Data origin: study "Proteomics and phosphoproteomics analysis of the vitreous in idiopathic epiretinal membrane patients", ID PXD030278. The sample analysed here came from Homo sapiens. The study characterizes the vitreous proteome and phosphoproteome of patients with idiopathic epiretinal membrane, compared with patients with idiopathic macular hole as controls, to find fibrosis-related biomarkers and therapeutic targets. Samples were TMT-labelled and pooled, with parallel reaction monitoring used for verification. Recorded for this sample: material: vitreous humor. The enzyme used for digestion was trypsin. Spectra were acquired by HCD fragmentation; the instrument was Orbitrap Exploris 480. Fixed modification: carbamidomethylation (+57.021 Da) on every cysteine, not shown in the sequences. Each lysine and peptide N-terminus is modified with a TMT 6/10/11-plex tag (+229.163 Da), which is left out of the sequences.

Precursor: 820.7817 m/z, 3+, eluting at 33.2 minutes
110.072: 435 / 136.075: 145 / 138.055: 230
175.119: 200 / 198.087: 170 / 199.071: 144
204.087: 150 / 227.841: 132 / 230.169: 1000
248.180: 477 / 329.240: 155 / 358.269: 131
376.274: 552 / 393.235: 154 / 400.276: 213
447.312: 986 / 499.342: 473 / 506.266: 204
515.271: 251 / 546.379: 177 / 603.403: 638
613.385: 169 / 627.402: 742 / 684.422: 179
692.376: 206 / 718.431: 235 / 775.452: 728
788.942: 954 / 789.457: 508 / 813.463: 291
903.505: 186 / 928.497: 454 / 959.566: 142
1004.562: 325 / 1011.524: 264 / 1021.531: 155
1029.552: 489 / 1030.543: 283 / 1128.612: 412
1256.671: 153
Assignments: y1 at 376.27, y2 at 447.31, y3 at 546.38, y4 at 603.40, y5 at 718.43, y6 at 775.45, y7 at 903.51, y8 at 1004.56, b1 at 329.24, b2 at 400.28, b3 at 499.34, b4 at 627.40, b5 at 684.42, b6 at 813.46, b7 at 928.50, b8 at 1029.55, b9 at 1128.61, b10 at 1256.67, b8-H2O at 1011.52, intact tag at 230.17
Candidates:
#1 VAVQGEDTVQSLTQGDGVAK (confidence 99%)
PTMs: only the fixed ones; Chemical formula: C99[13C]8H180N26[15N]2O37; Calculated monoisotopic mass: 2459.3273 Da; Error: -1.6 ppm; Cleavages seen: 18 of 19; Protein's organism: Homo sapiens; Measured neutral mass: 2459.323 Da; Order taken from the database: S11-L12